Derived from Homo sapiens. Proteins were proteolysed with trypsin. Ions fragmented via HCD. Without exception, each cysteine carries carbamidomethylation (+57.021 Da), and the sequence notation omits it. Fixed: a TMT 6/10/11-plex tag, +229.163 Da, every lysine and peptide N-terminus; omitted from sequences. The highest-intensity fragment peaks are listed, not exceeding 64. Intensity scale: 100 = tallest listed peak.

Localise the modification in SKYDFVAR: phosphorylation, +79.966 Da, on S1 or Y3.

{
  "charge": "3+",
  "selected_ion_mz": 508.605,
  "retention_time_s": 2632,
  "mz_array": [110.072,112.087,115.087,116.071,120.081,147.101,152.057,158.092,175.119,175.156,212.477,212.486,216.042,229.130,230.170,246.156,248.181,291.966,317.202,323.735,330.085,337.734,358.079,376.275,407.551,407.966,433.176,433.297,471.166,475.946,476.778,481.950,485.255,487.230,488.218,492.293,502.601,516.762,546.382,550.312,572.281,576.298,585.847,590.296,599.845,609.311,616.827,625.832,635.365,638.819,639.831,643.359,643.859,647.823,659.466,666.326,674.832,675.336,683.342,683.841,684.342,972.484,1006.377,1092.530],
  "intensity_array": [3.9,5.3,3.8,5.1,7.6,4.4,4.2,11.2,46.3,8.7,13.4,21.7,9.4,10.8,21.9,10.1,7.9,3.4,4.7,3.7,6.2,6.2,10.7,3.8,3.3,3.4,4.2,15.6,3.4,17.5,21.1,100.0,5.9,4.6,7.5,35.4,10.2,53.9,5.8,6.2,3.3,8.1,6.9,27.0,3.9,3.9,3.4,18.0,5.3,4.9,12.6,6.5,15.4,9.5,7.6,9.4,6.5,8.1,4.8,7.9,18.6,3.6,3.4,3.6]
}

The assignment to Y3 agrees with b1 at 317.202 and b2++ at 337.734, while the assignment to S1 does not. The modification is located at Y3, i.e. SKY(ph)DFVAR.

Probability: 99%
Identified fragments:
175.119 y1
246.156 y2
492.293 y4
317.202 b1
337.734 b2++
516.762 b4++
590.296 b5++
639.831 b6++
158.092 y1-NH3
229.130 y2-NH3
475.946 parent-H3PO4+++
502.601 parent-H2O+++
112.087 immonium R-NH3
120.081 immonium F
216.042 immonium Y(ph)
230.170 intact tag